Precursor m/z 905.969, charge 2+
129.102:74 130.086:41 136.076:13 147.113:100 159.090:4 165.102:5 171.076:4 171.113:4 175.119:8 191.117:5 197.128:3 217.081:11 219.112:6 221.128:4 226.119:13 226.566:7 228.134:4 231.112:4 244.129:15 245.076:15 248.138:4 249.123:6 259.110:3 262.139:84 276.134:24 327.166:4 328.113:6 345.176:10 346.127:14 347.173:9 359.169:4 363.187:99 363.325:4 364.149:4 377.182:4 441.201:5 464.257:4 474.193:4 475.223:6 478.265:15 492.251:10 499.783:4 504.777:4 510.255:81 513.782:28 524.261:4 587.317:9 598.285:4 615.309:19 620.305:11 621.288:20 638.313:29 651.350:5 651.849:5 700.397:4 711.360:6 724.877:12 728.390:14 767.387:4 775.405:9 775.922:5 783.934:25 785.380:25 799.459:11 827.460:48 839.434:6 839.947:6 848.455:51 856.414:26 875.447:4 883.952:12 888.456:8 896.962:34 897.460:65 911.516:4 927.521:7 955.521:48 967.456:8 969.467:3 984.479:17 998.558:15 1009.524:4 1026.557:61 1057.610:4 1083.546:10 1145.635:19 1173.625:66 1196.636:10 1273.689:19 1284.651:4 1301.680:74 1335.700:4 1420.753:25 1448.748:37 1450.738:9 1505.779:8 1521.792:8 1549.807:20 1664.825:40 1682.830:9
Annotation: 147.113 (y_1 +K); 262.139 (y_2 +D); 363.187 (y_3 +T); 510.255 (y_4 +F); 638.313 (y_5 +Q); 785.380 (y_6 +F); 856.414 (y_7 +A); 984.479 (y_8 +Q); 1083.546 (y_9 +V); 1196.636 (y_10 +L); 783.934 (y_13(2+) +TLR); 848.455 (y_14(2+) +E); 245.076 (b_2 +DE); 346.127 (b_3 +T); 615.309 (b_5 +LR); 728.390 (b_6 +L); 827.460 (b_7 +V); 955.521 (b_8 +Q); 478.265 (b_8(2+)); 1026.557 (b_9 +A); 513.782 (b_9(2+)); 1173.625 (b_10 +F); 587.317 (b_10(2+)); 1301.680 (b_11 +Q); 651.350 (b_11(2+)); 1448.748 (b_12 +F); 724.877 (b_12(2+)); 1549.807 (b_13 +T); 775.405 (b_13(2+)); 1664.825 (b_14 +D); 129.102 (y_1-18); 130.086 (y_1-17); 244.129 (y_2-18); 345.176 (y_3-18); 620.305 (y_5-18); 621.288 (y_5-17); 967.456 (y_8-17); 1335.700 (y_11-17); 839.947 (y_14-17(2+)); 328.113 (b_3-18); 441.201 (b_4-18); 598.285 (b_5-17); 711.360 (b_6-17); 1009.524 (b_9-17); 504.777 (b_9-18(2+)); 1284.651 (b_11-17); 217.081 (a_2); 700.397 (a_6); 927.521 (a_8); 998.558 (a_9); 1145.635 (a_10); 1273.689 (a_11); 1420.753 (a_12); 896.962 (prec-18(2+)); 897.460 (prec-17(2+)); 191.117 (AF-28 internal); 219.112 (AF internal); 221.128 (FT-28 internal); 228.134 (VQ internal); 231.112 (FT-18 internal); 248.138 (FQ-28 internal); 249.123 (FT internal); 276.134 (FQ internal); 347.173 (QAF internal); 359.169 (QFT-18 internal); 364.149 (FTD internal); 377.182 (QFT internal); 651.849 (b_11(2+)+i)
Putative peptide: DETLRLVQAFQFTDK
Certainty: 99%
Theoretical neutral mass: 1809.9261 Da
Matched intensity: 89%
Backbone bonds with an ion: 13 of 14
Source protein: Peroxiredoxin-1 (PRDX1, Q06830)
Taxon: Homo sapiens
Cleavage: one end was not made by the enzyme

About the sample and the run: The sample comes from Homo sapiens. The sample: strain: HEK293; material: cell lysate; extract: GFP-Trap affinity pull-down. Protein digestion was performed with trypsin. The peptide ions were fragmented by HCD; the mass spectrometer was Q Exactive HF-X.